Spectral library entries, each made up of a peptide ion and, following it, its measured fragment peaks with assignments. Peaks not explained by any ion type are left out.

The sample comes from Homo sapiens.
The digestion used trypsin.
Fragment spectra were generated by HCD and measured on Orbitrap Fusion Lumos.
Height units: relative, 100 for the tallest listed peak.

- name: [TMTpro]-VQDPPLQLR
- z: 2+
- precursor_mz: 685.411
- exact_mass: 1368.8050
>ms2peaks
"723.451","100" (y6)
"706.426","7" (y6-NH3)
"647.369","51" (b3)
"532.342","4" (b2)
"436.255","3" (int(PPLQ))
"404.283","10" (b1)
"376.288","4" (a1)
"305.214","4" (cleaved tag)
"175.119","8" (y1)
P(correct): 95%

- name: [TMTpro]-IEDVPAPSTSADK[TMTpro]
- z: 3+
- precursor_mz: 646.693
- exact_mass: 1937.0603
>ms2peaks
"1009.547","17" (y7)
"929.526","57" (b6)
"912.495","15" (y6)
"901.531","9" (a6)
"858.489","12" (b5)
"840.477","12" (b5-H2O)
"825.464","16" (y5)
"761.436","100" (b4)
"733.441","9" (a4)
"724.416","30" (y4)
"662.368","86" (b3)
"637.384","31" (y3)
"566.347","44" (y2)
"547.341","8" (b2)
"505.278","18" (y7 2+)
"451.320","35" (y1)
"418.298","12" (b1)
"390.303","4" (a1)
"305.214","8" (cleaved tag)
"185.092","8" (int(PS))
"169.097","4" (int(PA))
"167.081","6" (int(PS-H2O))
"157.097","9" (int(PS-CO))
"141.102","6" (int(PA-CO))
P(correct): 99%

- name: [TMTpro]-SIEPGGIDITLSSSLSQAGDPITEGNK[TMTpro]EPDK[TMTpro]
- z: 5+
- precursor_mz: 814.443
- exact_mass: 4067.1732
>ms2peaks
"1186.662","13" (b9)
"1073.579","37" (b8)
"1040.565","13" (y14 2+ isotope)
"1040.063","9" (y14 2+)
"1004.545","17" (y13 2+)
"958.553","19" (b7)
"918.521","53" (y11 2+)
"910.014","7" (y11-NH3 2+)
"845.468","34" (b6)
"792.442","8" (y4)
"788.447","7" (b5)
"762.930","13" (y8 2+)
"733.416","8" (int(EGNK[TMTpro]))
"698.408","21" (y7 2+)
"663.400","55" (y3)
"634.373","100" (b3)
"612.876","8" (y5 2+)
"505.331","15" (b2)
"451.320","19" (y1)
"440.213","41" (int(PGGID))
"332.203","8" (y3 2+)
"216.098","6" (int(SQ))
"201.123","10" (int(LS))
P(correct): 99%

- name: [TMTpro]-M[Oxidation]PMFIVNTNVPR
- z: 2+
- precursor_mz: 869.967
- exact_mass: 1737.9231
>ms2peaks
"1287.688","44" (y11)
"1190.636","3" (y10)
"1059.592","4" (y9)
"940.495","3" (b5)
"912.524","4" (y8)
"876.498","3" (b5-CH4SO)
"837.970","100" (parent-CH4SO 2+)
"799.442","4" (y7)
"763.417","3" (b4-CH4SO)
"700.373","3" (y6)
"452.250","12" (b1)
"305.214","4" (cleaved tag)
"272.172","6" (y2)
"255.145","4" (y2-NH3)
P(correct): 99%

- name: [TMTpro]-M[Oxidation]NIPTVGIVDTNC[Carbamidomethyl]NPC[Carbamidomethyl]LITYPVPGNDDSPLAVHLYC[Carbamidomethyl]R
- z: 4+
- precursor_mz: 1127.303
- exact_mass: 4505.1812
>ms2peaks
"1910.923","12" (y17 isotope)
"1909.918","7" (y17)
"1713.798","21" (y15)
"1330.655","12" (y11)
"1245.720","17" (b9)
"1215.629","25" (y10)
"1146.651","20" (b8)
"1036.995","10" (y18 2+)
"1033.567","34" (b7)
"976.546","23" (b6)
"969.567","7" (b7-CH4SO)
"955.966","18" (y17 2+ isotope)
"955.465","9" (y17 2+)
"918.461","10" (y7)
"877.478","12" (b5)
"857.404","61" (y15 2+)
"847.424","15" (y6)
"748.357","30" (y5)
"679.377","100" (b3)
"651.382","14" (a3)
"615.379","16" (b3-CH4SO)
"611.296","11" (y4)
"566.293","27" (b2)
"499.178","10" (int(PGNDD))
"498.213","12" (y3)
"484.259","15" (int(PC[Carbamidomethyl]LI))
"452.250","7" (b1)
"371.175","22" (int(PC[Carbamidomethyl]L))
"355.197","10" (int(PTVG))
"258.091","16" (int(PC[Carbamidomethyl]))
P(correct): 99%

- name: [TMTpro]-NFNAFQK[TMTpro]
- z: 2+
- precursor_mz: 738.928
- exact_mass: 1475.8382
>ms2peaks
"1058.595","39" (y6)
"1026.533","68" (b6)
"911.527","45" (y5)
"898.473","100" (b5)
"870.480","22" (a5)
"797.484","42" (y4)
"751.406","98" (b4)
"730.413","46" (parent-NH3 2+)
"726.447","68" (y3)
"723.411","31" (a4)
"680.369","83" (b3)
"579.378","61" (y2)
"566.326","40" (b2)
"451.320","93" (y1)
"419.257","75" (b1)
"305.214","55" (cleaved tag)
P(correct): 99%